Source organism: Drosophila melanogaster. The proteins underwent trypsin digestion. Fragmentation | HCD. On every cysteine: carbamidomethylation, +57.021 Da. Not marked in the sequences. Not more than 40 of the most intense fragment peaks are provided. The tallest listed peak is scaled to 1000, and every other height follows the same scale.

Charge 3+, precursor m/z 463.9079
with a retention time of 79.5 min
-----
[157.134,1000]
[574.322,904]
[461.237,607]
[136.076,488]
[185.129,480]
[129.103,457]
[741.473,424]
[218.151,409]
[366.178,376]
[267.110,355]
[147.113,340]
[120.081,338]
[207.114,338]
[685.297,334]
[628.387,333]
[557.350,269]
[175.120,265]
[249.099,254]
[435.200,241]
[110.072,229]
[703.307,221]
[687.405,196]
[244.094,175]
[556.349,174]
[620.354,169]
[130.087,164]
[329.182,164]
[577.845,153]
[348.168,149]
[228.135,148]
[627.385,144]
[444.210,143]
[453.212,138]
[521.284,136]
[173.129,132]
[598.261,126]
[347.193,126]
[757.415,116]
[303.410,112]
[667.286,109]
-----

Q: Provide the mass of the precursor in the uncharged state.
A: Subtract 1.00728 from the m/z and multiply the result by 3: 1388.702 Da.

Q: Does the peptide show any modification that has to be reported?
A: Nope.

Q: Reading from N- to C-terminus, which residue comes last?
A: K = lysine.

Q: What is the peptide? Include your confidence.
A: EHVSYSLLNEAK (confidence 99%)

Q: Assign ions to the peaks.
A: 574.322 is y5+, 461.237 is y4+, 136.076 is imm(Y), 129.103 is y1-H2O+, 218.151 is y2+, 366.178 is b3+, 267.110 is b2+, 147.113 is y1+, 685.297 is b6-H2O+, 249.099 is b2-H2O+, 435.200 is b4-H2O+, 110.072 is imm(H), 703.307 is b6+, 687.405 is y6+, 244.094 is int(NE), 130.087 is y1-NH3+, 329.182 is y3-H2O+, 348.168 is b3-H2O+, 228.135 is int(LN), 444.210 is y4-NH3+, 453.212 is b4+, 598.261 is b5-H2O+, 347.193 is y3+, 757.415 is y7-NH3+

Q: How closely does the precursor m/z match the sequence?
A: Calculated m/z 463.9051 implies an error of +5.9 ppm.

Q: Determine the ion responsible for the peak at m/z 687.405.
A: At m/z 687.405: y6+, corresponding to the last 6 residues (LLNEAK), charge 1+.